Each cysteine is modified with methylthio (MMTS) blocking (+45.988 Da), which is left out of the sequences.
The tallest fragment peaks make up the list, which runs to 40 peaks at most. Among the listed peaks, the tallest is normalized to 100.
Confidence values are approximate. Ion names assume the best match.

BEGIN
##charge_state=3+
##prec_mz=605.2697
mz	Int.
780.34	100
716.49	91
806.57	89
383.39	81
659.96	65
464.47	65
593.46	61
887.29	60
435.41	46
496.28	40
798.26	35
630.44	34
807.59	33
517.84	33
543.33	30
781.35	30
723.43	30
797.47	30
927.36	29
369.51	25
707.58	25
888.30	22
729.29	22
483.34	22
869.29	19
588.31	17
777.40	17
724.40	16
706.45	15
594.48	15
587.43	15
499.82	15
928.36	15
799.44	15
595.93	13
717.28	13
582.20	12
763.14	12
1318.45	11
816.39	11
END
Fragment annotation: 383.39 -> y3 +SCK, 496.28 -> y4 +L, 723.43 -> y6 +NI, 780.34 -> y7 +G, 927.36 -> y8 +F, 464.47 -> y8++, 499.82 -> y9++ +A, 543.33 -> y10++ +S, 806.57 -> y14++, 582.20 -> b5, 729.29 -> b6 +F, 816.39 -> b7 +S, 887.29 -> b8 +A, 517.84 -> b9++ +F, 1318.45 -> b12 +GNI, 659.96 -> b12++, 716.49 -> b13++ +L, 706.45 -> y6-NH3, 797.47 -> y14-H2O++, 798.26 -> b7-H2O, 869.29 -> b8-H2O, 435.41 -> b8-H2O++, 707.58 -> b13-H2O++, 724.40 -> y6 isotope, 781.35 -> y7 isotope, 799.44 -> b7-H2O isotope, 888.30 -> b8 isotope, 928.36 -> y8 isotope
Proposed peptides:
1) AMYDTFSAFGNILSCK [almost certain, 99%]
Mods: only the fixed ones; Elemental formula: C80H120N18O24S3; Theoretical neutral mass: 1812.7885 Da; Share of listed intensity explained: 79%; Cleavages seen: 9 of 15; Taxon: Bemisia tabaci; Residues the ladder does not order: A1-M2, Y3-T5, N11-I12, S14-K16

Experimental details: Sample: Bemisia tabaci. The sample: material: whole adult insects; medium: cotton seedlings. The digest was prepared with trypsin. Acquisition instrument: LTQ Orbitrap Velos. Low-resolution MS/MS; allow 0.5 m/z on fragment masses.